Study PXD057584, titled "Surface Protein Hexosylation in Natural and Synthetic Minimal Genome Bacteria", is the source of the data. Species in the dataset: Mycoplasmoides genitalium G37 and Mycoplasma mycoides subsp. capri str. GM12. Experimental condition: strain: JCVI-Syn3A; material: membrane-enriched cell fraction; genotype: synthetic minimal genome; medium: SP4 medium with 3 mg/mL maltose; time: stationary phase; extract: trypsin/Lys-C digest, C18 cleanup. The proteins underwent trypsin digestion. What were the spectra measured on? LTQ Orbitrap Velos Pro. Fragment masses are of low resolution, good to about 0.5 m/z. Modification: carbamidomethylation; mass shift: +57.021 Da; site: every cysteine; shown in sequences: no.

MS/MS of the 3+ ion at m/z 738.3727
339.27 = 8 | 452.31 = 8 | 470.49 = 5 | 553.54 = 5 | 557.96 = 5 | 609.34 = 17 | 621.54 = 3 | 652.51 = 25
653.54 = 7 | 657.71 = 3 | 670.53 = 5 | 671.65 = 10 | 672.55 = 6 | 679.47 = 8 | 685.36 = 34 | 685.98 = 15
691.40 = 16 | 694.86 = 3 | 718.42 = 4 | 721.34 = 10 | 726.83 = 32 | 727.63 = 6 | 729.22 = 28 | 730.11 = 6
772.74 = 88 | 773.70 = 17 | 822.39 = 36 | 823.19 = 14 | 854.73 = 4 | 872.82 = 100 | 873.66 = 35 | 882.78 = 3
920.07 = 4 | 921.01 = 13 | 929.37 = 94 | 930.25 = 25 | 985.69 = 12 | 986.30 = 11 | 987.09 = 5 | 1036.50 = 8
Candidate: AATILTVSDNLNDHSNDLTAK
How sure: high
Competing matches: none
Modifications: none
Chemical formula: C92H153N27O36
Calculated monoisotopic mass: 2212.0972 Da
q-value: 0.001
Source protein: Uridine phosphorylase (TS59_0916, A0AAE2EJ91)
Location: 177-197
Residues whose order the peaks leave open: T6-V7, N12-K21
Peak assignments:
mz,ion
872.82,y16(2+)
929.37,y17(2+)
772.74,y14(2+)
729.22,y13(2+)
652.51,b7-18
691.40,y19(3+)
985.69,y18(2+)
986.30,b10
671.65,y12(2+)
452.31,b5-18
1036.50,y19(2+)
339.27,b4-18
653.54,b7-18 13C
470.49,b5
670.53,b7
557.96,y10(2+)
920.07,y17-18(2+)